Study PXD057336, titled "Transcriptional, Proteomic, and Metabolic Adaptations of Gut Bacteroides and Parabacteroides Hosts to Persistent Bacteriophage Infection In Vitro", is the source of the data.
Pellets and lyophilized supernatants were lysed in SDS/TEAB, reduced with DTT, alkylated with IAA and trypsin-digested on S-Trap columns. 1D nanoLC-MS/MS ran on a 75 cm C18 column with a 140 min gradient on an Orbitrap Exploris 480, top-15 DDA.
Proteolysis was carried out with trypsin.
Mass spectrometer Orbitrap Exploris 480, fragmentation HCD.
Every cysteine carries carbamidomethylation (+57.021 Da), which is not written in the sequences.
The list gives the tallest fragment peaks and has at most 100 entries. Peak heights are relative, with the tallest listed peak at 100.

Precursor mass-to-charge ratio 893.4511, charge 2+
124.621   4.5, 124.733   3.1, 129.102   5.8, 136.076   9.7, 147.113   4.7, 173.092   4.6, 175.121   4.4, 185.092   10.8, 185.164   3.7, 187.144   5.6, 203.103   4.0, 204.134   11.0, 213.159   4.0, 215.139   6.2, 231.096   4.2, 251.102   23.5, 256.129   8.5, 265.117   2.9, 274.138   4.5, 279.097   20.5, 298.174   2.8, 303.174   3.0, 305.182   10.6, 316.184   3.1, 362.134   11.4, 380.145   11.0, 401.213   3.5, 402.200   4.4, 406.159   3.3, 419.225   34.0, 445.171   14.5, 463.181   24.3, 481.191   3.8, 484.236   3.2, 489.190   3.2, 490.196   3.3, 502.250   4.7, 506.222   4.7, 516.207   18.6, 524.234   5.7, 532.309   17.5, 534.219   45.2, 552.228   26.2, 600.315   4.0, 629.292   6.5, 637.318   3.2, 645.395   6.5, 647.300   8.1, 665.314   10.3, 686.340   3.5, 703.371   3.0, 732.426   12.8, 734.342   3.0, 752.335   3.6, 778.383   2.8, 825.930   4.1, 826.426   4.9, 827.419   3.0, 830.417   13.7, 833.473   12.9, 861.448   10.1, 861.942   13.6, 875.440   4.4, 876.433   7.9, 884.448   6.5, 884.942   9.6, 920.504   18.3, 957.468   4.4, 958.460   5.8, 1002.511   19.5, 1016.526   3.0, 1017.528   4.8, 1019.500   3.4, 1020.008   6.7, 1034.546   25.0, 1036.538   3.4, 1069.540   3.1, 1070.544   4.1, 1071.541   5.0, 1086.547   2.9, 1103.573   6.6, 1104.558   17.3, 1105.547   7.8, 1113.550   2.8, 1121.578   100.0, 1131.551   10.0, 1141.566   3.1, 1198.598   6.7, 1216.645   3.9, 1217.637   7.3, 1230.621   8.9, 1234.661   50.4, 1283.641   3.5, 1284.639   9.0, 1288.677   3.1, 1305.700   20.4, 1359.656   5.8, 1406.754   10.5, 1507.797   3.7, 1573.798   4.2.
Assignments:
| m/z | ion |
|---|---|
| 147.113 | y1 |
| 204.134 | y2 |
| 305.182 | y3 |
| 419.225 | y4 |
| 532.309 | y5 |
| 645.395 | y6 |
| 732.426 | y7 |
| 833.473 | y8 |
| 920.504 | y9 |
| 1034.546 | y10 |
| 1121.578 | y11 |
| 1234.661 | y12 |
| 1305.700 | y13 |
| 1406.754 | y14 |
| 1507.797 | y15 |
| 279.097 | b2 |
| 380.145 | b3 |
| 481.191 | b4 |
| 552.228 | b5 |
| 665.314 | b6 |
| 129.102 | y1-H2O |
| 401.213 | y4-H2O |
| 402.200 | y4-NH3 |
| 1017.528 | y10-NH3 |
| 1103.573 | y11-H2O |
| 1104.558 | y11-NH3 |
| 1216.645 | y12-H2O |
| 1217.637 | y12-NH3 |
| 1288.677 | y13-NH3 |
| 827.419 | y16-NH3++ |
| 362.134 | b3-H2O |
| 463.181 | b4-H2O |
| 534.219 | b5-H2O |
| 647.300 | b6-H2O |
| 734.342 | b7-H2O |
| 251.102 | a2 |
| 524.234 | a5 |
| 637.318 | a6 |
| 884.448 | prec-H2O++ |
| 173.092 | int. TA |
| 185.092 | int. TT-H2O |
| 203.103 | int. TT |
| 256.129 | int. TTA-H2O |
| 265.117 | int. YT |
| 274.138 | int. TTA |
| 136.076 | imm. Y |
| 884.942 | prec-H2O++ isotope |
Best hit: DYTTAISNSTSLINTGK, probability 99%
Modified residues: none; Monoisotopic mass: 1784.8792 Da; Precursor mass error: +4.7 ppm; Intensity explained: 68%; Cleavages seen: 15 of 16; Residues the ladder does not order: D1-Y2